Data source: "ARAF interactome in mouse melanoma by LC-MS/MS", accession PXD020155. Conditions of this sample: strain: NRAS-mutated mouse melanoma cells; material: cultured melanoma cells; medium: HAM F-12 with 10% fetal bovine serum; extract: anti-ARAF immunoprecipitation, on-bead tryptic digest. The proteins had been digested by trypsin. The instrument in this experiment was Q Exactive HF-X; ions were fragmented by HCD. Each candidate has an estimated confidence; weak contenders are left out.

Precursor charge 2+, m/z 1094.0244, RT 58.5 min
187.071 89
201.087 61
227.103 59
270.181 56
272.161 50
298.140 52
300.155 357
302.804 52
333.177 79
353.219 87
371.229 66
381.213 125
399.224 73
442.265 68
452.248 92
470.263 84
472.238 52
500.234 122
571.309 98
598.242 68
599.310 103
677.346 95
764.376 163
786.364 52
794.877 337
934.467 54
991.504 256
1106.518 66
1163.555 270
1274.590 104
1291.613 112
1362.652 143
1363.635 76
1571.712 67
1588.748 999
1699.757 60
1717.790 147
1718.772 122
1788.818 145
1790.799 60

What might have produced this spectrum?
1. EGLVAEPEAQGDGGLSGSSLGEK (99%)

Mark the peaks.
y3 (333.177); y7 (677.346); y8 (764.376); y11 (991.504); y13 (1163.555); y14 (1291.613); y15 (1362.652); y17 (1588.748); y17^2+ (794.877); y18 (1717.790); y19 (1788.818); b2 (187.071); b3 (300.155); b4 (399.224); b5 (470.263); y14-17 (1274.590); y17-17 (1571.712); y17-17^2+ (786.364); b4-18 (381.213); b5-18 (452.248); a3 (272.161); a4 (371.229); a5 (442.265); int AE (201.087); int EP (227.103); int GLV (270.181); int AEP (298.140)

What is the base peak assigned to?
Ion: y17. m/z: 1588.748. Corresponds to the last 17 residues (PEAQGDGGLSGSSLGEK), charge 1+.

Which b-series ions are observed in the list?
b2, b3, b4 and b5.